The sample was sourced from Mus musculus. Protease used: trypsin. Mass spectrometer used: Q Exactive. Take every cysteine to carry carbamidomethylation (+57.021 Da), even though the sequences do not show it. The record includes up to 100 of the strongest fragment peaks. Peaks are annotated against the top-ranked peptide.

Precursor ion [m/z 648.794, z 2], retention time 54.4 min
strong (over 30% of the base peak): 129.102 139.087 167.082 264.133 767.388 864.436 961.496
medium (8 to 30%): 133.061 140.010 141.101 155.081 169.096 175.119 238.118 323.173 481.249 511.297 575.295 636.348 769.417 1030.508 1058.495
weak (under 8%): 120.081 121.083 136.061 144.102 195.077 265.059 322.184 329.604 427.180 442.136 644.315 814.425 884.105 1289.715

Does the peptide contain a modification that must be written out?
Yes, list phosphorylation on S3.

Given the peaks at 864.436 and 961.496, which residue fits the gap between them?
Between the peaks lies a gap of 97.060, matching proline (P), for which the residue mass is 97.053.

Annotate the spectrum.
120.08 imm F
141.10 a2
169.10 b2
175.12 y1
238.12 b3-98
265.06 internal PS[Phospho]
322.18 y2
481.25 y8^2
636.35 y5
767.39 y6
864.44 y7
961.50 y8
1030.51 y9-98

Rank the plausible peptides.
APS[Phospho]PPMSQVFR
Probability: 0.99
Lower-ranked matches: -

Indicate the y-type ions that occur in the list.
y1, y2, y5, y6, y7 and y8.

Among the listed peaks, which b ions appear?
b2.

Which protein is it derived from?
Eukaryotic translation initiation factor 4E transporter (Eif4enif1, Q9EST3), residues 561 to 571.